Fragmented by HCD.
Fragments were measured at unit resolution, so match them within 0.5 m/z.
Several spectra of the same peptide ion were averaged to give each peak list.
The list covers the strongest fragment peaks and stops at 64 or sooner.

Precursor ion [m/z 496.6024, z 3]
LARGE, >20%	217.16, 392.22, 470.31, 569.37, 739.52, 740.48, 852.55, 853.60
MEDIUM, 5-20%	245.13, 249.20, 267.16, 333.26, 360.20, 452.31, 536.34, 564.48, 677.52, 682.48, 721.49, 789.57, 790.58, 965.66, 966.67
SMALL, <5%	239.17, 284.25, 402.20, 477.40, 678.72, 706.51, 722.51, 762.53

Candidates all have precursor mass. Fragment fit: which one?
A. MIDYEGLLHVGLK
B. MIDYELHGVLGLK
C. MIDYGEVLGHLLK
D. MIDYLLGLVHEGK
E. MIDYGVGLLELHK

D - MIDYLLGLVHEGK. Matching b and y ions: 7 for A, 5 for B, 6 for C, 11 for D and 6 for E.

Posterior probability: 99%
Assignments: 217.16: a2+; 245.13: b2+; 333.26: y3+; 360.20: b3+; 452.31: y4-H2O+; 470.31: y4+; 569.37: y5+; 682.48: y6+; 739.52: y7+; 740.48: y7+ iso1; 852.55: y8+; 853.60: y8+ iso1; 965.66: y9+; 966.67: y9+ iso1